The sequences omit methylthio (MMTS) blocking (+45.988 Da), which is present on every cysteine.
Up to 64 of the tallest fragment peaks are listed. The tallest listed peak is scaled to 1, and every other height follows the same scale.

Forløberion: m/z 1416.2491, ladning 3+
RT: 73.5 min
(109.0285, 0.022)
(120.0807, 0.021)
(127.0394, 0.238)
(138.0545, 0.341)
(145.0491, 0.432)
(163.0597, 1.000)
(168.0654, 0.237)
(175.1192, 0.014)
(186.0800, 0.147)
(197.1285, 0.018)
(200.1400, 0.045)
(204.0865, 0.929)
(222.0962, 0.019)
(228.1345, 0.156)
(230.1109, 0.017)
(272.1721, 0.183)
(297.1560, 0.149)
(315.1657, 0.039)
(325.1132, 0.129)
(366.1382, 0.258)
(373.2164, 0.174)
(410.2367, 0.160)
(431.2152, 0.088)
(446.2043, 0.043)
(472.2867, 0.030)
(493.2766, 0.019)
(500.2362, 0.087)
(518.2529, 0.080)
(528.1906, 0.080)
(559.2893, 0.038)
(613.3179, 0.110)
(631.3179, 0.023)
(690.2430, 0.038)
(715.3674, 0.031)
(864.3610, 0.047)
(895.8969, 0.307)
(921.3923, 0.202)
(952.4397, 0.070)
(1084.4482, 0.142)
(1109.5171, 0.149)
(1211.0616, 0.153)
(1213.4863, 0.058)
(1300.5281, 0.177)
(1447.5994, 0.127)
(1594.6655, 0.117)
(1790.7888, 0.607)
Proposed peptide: N[Glycan:HexNAc2Hex10]LSIPVFFSEYGCNEVTPR via the M+2 peak, 0.90
Monoisotopic mass: 4243.7104 Da | Share of listed intensity explained: 67% | Source protein: 1,3-beta-glucanosyltransferase GAS1 (GAS1, P22146) | Position in protein: 253-271 | Residues the ladder does not order: N1-L2, P5-V6, N14-E15
Peak assignments: imm F (120.0807), ox HexNAc fragment (138.0545), ox HexNAc-2H2O (168.0654), y1+ (175.1192), internal PV (197.1285), a2+ (200.1400), ox HexNAc (204.0865), b2+ (228.1345), y2+ (272.1721), b3-H2O+ (297.1560), b3+ (315.1657), ox HexHexNAc (366.1382), y3+ (373.2164), b4-H2O+ (410.2367), y4+ (472.2867), ox Hex2HexNAc (528.1906), y6+ (715.3674), y7+ (864.3610), y15++ (895.8969), y8+ (921.3923), y16++ (952.4397), y9+ (1084.4482), Y0++ (1109.5171), Y1++ (1211.0616), y10+ (1213.4863), y11+ (1300.5281), y12+ (1447.5994), y13+ (1594.6655), y15+ (1790.7888)

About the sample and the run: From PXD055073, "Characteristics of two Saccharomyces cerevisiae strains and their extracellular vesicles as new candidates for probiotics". The sample comes from Saccharomyces cerevisiae. Recorded for this sample: material: extracellular vesicles. Proteins were digested with trypsin. For these measurements the instrument was Q Exactive.